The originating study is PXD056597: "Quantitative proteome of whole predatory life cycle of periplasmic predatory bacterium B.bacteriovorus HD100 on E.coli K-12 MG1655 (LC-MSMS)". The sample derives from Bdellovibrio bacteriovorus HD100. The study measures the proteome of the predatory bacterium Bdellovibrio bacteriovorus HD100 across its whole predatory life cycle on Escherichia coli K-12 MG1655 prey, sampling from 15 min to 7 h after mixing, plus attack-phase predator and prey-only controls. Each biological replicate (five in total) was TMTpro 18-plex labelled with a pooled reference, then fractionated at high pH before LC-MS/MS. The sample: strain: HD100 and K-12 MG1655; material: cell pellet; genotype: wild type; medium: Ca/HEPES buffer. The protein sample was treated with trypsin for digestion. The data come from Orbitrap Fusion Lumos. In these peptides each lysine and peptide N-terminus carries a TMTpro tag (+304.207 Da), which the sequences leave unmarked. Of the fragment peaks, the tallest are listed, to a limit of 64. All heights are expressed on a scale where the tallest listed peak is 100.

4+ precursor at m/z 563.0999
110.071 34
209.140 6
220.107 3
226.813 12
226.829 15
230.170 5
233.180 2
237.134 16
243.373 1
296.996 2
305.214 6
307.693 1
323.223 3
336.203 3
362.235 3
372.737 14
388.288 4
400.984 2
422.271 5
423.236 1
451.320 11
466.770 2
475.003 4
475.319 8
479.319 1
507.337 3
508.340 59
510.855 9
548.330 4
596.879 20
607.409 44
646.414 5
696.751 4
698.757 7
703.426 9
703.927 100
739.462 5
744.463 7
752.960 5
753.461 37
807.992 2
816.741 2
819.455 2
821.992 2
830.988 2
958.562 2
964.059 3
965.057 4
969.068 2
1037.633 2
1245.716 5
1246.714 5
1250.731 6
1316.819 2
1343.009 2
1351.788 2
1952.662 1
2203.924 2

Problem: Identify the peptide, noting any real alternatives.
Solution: {"GLLKGDVDVHVGK": "firm"}

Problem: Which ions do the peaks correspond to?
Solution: imm. H (110.071), VH-CO internal (209.140), VH internal (237.134), cleaved tag (305.214), VHV internal (336.203), b1 (362.235), y4++ (372.737), y5++ (422.271), y1 (451.320), b2 (475.319), y2 (508.340), b4++ (510.855), b10+++ (548.330), b6++ (596.879), y3 (607.409), b7++ (646.414), b8++ (703.927), y4 (744.463), b9++ (753.461), b10++ (821.992), y6 (958.562)

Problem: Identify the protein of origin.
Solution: Type II secretion system protein GspN (Bd1583, Q6MMP3), residues 113 to 125.

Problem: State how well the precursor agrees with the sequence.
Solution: We calculate m/z 563.1004, so the error is -0.9 ppm.